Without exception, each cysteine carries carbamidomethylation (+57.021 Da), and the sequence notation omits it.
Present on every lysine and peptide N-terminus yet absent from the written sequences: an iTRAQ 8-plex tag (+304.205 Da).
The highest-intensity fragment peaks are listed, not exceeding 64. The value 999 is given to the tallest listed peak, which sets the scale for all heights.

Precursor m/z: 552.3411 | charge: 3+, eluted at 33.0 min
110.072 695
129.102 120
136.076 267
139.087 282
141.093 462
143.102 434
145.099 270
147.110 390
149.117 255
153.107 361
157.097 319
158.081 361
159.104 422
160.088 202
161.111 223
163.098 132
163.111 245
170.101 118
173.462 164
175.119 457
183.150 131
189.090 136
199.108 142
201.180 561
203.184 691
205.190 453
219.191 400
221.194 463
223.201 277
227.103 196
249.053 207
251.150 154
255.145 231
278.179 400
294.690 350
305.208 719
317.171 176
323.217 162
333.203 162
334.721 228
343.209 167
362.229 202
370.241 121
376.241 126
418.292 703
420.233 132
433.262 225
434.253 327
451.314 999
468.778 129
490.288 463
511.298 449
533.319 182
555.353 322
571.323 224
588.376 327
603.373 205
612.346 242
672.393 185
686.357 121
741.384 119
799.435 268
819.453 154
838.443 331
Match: IHLAQSLHK - confident, 98%
Precursor mass error: -7.6 ppm; Intensity explained: 26%; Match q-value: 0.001; Protein match: Exportin-2 (CSE1L, A0A0B8RZM8); Species: Sus scrofa; Observed mass: 1654.001 Da
Assigned peaks: 110.072 imm. H, 278.179 b2++, 294.690 y2++, 305.208 tag ion, 334.721 b3++, 370.241 b4++, 418.292 b1, 451.314 y1, 468.778 b6-H2O++, 555.353 b2, 588.376 y2

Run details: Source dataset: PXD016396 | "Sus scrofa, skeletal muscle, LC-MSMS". Source species: Sus scrofa domesticus. The protease used was trypsin. How were the spectra acquired? On Orbitrap Fusion, using HCD.